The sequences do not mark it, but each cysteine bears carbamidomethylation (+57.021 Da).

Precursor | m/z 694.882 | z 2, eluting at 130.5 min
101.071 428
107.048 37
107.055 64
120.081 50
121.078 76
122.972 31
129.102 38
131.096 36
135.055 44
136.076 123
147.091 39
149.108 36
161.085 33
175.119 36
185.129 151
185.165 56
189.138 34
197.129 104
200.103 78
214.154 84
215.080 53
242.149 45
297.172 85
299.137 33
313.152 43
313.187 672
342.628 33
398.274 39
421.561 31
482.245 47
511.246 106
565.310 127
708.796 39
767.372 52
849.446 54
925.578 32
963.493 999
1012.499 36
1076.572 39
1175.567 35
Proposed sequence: IAQIPVSDGYLGR
Confidence in the match: confident
PTMs: none; Calculated monoisotopic mass: 1387.7460 Da; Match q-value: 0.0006; Protein match: ATP synthase subunit alpha, chloroplastic (atpA, Q6YXK3)
Annotated peaks: 963.493 (y9), 313.187 (b3), 101.071 (imm Q), 185.129 (b2), 565.310 (y5), 136.076 (imm Y), 197.129 (PV internal), 214.154 (QI-CO internal), 200.103 (AQ internal), 767.372 (y7), 482.245 (y9²⁺), 242.149 (QI internal), 1076.572 (y10), 175.119 (y1)

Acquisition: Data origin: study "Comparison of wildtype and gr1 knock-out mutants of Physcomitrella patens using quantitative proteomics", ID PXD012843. The sample comes from Physcomitrium patens. The sample: material: protonema; treatment: low light; mixed genotypes: wild type background (plastid roGFP2 sensor line) and gr1 knockout. Enzyme: trypsin. Instrument and fragmentation method: Q Exactive, HCD.